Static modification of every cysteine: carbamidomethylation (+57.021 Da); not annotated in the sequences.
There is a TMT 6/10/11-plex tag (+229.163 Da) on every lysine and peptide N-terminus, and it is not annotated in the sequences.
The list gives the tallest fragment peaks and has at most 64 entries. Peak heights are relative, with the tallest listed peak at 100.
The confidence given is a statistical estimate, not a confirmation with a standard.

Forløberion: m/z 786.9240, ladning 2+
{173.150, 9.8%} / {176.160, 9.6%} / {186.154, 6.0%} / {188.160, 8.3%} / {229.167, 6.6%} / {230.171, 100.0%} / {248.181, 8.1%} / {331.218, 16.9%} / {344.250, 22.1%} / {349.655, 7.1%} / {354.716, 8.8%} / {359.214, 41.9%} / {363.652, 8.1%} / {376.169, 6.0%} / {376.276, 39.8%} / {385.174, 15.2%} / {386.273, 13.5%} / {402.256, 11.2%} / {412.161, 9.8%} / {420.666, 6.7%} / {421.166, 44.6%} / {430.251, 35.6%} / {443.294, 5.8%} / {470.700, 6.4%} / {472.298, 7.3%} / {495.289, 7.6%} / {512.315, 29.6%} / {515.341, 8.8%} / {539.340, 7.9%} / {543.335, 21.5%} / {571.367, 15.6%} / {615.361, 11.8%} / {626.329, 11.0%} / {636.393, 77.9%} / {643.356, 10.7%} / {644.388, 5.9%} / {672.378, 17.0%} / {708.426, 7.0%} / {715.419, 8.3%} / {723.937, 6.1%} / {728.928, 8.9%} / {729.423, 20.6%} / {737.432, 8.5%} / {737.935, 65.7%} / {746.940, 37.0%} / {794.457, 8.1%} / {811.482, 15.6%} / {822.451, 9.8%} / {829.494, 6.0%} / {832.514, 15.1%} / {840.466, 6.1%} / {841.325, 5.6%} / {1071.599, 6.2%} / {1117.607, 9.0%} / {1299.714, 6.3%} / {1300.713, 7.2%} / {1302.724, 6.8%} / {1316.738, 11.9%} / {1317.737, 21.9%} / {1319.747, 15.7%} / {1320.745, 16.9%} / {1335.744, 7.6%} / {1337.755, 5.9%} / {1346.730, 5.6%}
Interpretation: RGS(ph)MPVPYK (very strong)
Formula: C62[13C]8H116N15[15N]2O19PS
Backbone bonds with an ion: 6 of 8
Species: Mus musculus
Precursor neutral mass: 1571.833 Da
Matched peaks:
  230.171 cleaved tag
  376.276 y1
  386.273 b1
  443.294 b2
  512.315 b3-H3PO4
  539.340 y2
  636.393 y3
  643.356 b4-H3PO4
  737.935 p-H3PO4++
  832.514 y5

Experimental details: This one is from Mus musculus. Conditions of this sample: material: cultured cortical neurons; time: 14-15 days in vitro; medium: Basal Medium Eagle with B-27, FBS, glucose, L-glutamine; extract: phosphopeptide enrichment; mixed conditions: control vector (channels 126-128C) and Slk knockdown shRNA (channels 129N-131). Proteins were cut into peptides with trypsin. MS2 spectra: HCD, acquired on Q Exactive.